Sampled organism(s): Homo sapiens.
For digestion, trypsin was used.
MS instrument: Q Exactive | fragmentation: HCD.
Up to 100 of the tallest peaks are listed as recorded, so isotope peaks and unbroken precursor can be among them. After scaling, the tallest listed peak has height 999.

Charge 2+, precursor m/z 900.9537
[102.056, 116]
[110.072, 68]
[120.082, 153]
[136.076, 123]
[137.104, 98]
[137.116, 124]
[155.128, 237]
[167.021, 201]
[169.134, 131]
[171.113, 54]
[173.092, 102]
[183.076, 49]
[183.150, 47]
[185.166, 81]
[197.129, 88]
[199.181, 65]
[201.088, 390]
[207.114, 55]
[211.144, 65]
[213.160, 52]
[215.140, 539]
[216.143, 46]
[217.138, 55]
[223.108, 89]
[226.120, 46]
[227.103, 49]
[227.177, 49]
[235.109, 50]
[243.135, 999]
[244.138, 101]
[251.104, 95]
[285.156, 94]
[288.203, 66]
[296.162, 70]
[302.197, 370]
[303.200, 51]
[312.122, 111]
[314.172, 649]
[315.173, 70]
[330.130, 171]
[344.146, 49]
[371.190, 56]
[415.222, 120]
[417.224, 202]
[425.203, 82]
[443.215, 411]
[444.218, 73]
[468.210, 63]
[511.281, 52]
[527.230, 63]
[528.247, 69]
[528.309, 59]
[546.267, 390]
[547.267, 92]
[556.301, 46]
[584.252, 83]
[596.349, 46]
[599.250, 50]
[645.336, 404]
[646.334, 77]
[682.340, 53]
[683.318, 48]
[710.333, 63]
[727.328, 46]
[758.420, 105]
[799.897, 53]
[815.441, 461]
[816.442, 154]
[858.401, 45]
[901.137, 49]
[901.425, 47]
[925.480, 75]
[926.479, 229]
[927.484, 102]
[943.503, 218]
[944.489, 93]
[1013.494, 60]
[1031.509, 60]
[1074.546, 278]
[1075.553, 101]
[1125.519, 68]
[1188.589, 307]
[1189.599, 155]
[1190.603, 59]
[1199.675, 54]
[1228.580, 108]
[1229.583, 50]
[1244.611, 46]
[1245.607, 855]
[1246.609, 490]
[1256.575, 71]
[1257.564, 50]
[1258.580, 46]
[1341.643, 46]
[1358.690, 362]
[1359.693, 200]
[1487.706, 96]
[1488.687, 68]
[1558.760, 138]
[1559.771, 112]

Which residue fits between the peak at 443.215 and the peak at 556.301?
The gap amounts to 113.086; the matching residue is leucine or isoleucine (L/I) at residue mass 113.084.

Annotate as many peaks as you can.
* 155.128 = y1
* 302.197 = y2
* 417.224 = y3
* 546.267 = y4
* 645.336 = y5
* 758.420 = y6
* 815.441 = y7
* 943.503 = y8
* 1074.546 = y9
* 1188.589 = y10
* 1245.607 = y11
* 1358.690 = y12
* 1558.760 = y14
* 243.135 = b2
* 314.172 = b3
* 443.215 = b4
* 556.301 = b5
* 858.401 = b8
* 137.116 = y1-H2O
* 926.479 = y8-NH3
* 1228.580 = y11-NH3
* 296.162 = b3-H2O
* 425.203 = b4-H2O
* 710.333 = b7-NH3
* 215.140 = a2
* 415.222 = a4
* 171.113 = internal LG
* 173.092 = internal EA-CO
* 183.076 = internal EA-H2O
* 185.166 = internal LV-CO
* 201.088 = internal EA
* 213.160 = internal LV
* 285.156 = internal LGN
* 312.122 = internal EAE-H2O
* 330.130 = internal EAE
* 344.146 = internal VED
* 102.056 = immonium E
* 120.082 = immonium F
* 216.143 = a2 isotope
* 244.138 = b2 isotope
* 303.200 = y2 isotope
* 315.173 = b3 isotope
* 444.218 = b4 isotope
* 547.267 = y4 isotope
* 646.334 = y5 isotope
* 816.442 = y7 isotope
* 927.484 = y8-NH3 isotope
* 1075.553 = y9 isotope
* 1189.599 = y10 isotope
* 1190.603 = y10 2nd isotope
* 1229.583 = y11-NH3 isotope
* 1246.609 = y11 isotope
* 1359.693 = y12 isotope
* 1559.771 = y14 isotope

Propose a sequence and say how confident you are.
LEAELGNMQGLVEDFK[Label:13C(6)15N(2)]
Reliability: 99%

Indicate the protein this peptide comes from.
Keratin, type II cytoskeletal 8 (KRT8, P05787), residues 161 to 176.

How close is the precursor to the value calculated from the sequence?
Taking 900.9500 as the calculated m/z, the error equals +4.1 ppm.

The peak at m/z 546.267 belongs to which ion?
The ion y4 gives the peak at m/z 546.267; it corresponds to the last 4 residues (EDFK), charge 1+.

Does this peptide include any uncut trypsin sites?
No, none.